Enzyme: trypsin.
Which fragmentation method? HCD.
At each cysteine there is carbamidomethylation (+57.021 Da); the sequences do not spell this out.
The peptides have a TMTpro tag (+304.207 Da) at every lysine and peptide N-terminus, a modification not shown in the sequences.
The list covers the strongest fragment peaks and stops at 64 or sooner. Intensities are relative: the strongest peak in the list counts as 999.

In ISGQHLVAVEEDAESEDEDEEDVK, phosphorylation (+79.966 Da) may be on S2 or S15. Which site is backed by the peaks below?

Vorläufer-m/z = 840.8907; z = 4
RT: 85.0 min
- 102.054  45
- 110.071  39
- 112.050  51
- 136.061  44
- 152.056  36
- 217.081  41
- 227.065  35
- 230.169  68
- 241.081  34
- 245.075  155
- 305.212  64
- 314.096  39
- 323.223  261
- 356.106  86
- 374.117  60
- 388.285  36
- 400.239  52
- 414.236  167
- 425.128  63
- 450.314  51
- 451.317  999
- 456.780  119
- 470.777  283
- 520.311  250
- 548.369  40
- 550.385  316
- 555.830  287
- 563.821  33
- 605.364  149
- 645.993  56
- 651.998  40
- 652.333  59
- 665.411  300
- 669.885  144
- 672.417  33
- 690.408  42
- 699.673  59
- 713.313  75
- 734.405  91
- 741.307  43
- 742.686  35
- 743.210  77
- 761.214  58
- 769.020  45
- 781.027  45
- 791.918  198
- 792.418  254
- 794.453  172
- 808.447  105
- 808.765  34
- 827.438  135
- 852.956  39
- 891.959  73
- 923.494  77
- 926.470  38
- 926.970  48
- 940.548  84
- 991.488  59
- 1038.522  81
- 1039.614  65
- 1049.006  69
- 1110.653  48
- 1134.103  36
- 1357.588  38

ion(s): b6++ at 470.777, b7++ at 520.311 and b8++ at 555.830 | fits: S15 | does not fit: S2. Site = S15; peptide = ISGQHLVAVEEDAES[Phospho]EDEDEEDVK.

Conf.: almost certain, 99%
Peak assignments: 102.054 is immonium E, 110.071 is immonium H, 217.081 is int ED-CO, 227.065 is int ED-H2O, 245.075 is int ED, 305.212 is intact tag, 356.106 is int EED-H2O, 374.117 is int EED, 414.236 is b5++, 451.317 is y1, 470.777 is b6++, 520.311 is b7++, 550.385 is y2, 555.830 is b8++, 605.364 is b9++, 665.411 is y3, 669.885 is b10++, 690.408 is b4, 734.405 is b11++, 791.918 is b12++, 792.418 is b12++ 13C, 794.453 is y4, 827.438 is b13++, 891.959 is b14++, 923.494 is y5, 926.470 is b15-H3PO4++, 926.970 is b15-H3PO4++ 13C, 940.548 is b6, 1038.522 is y6, 1039.614 is b7, 1110.653 is b8